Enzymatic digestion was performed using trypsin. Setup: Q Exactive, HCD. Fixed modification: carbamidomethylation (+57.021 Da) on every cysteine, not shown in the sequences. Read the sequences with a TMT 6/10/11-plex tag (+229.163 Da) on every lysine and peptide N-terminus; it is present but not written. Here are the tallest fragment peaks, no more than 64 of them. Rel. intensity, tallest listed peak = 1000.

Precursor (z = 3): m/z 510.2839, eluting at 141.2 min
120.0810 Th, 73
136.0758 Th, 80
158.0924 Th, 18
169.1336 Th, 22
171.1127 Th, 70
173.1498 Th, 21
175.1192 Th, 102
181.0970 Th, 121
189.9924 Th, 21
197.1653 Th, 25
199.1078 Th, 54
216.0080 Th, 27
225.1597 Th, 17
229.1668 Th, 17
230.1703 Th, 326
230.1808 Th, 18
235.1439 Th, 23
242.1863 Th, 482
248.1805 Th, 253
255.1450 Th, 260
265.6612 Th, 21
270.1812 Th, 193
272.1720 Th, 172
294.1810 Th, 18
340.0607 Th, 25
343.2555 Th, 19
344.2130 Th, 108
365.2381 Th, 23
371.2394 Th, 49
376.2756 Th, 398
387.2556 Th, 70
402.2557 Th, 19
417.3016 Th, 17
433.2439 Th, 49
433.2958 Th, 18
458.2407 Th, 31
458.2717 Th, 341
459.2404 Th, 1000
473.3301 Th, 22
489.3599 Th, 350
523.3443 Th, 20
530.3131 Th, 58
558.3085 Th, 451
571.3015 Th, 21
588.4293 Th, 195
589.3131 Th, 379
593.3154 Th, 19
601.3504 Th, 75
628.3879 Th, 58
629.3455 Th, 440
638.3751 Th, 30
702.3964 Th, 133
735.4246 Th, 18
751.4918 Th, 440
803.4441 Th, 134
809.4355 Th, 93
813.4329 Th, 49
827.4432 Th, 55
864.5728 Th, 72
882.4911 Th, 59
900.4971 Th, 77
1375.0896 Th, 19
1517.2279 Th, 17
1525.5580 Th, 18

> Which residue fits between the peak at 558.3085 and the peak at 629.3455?
The match is alanine (A): gap 71.0370, residue mass 71.0371.

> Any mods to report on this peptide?
Nope.

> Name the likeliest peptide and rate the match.
NDVAPTLMSVPR (99%)

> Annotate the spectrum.
459.24 b2, 558.31 b3, 629.35 b4, 589.31 y5, 458.27 y4, 230.17 cleaved tag, 255.15 y2-NH3, 272.17 y2, 803.44 y7, 702.40 y6, 181.10 internal PT-H2O, 344.21 b1, 175.12 y1, 809.44 b6-H2O, 900.50 y8, 601.35 a4, 171.11 internal VA, 882.49 y8-H2O, 530.31 a3, 827.44 b6, 199.11 internal PT, 371.24 y3, 571.30 y5-H2O, 593.32 y11²⁺, 158.09 y1-NH3

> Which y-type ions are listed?
y1, y2, y3, y4, y5, y6, y7, y8 and y11.